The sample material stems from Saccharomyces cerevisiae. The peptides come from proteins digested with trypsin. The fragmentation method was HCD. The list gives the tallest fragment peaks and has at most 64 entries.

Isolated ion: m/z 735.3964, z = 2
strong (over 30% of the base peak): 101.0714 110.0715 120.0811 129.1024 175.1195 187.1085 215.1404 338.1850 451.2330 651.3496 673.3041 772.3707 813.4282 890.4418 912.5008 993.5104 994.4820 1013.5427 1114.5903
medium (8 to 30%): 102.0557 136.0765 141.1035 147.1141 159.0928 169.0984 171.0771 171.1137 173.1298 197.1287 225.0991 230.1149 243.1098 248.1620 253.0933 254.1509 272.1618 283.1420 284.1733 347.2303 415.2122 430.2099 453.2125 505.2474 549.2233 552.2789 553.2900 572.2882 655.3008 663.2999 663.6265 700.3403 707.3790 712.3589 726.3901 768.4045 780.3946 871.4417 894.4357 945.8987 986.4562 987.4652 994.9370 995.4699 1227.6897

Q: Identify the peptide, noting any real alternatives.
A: QNLTTVIQFYSR
Estimated confidence: high

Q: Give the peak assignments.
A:
ion	m/z
a1	101.0714
immonium F	120.0811
immonium Y	136.0765
y1	175.1195
b2-H2O	225.0991
b2	243.1098
b3-H2O	338.1850
y4	572.2882
y5	700.3403
parent-H2O++	726.3901
y6	813.4282
y7	912.5008
y8	1013.5427
y9	1114.5903
y10	1227.6897

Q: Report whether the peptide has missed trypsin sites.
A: Zero missed sites.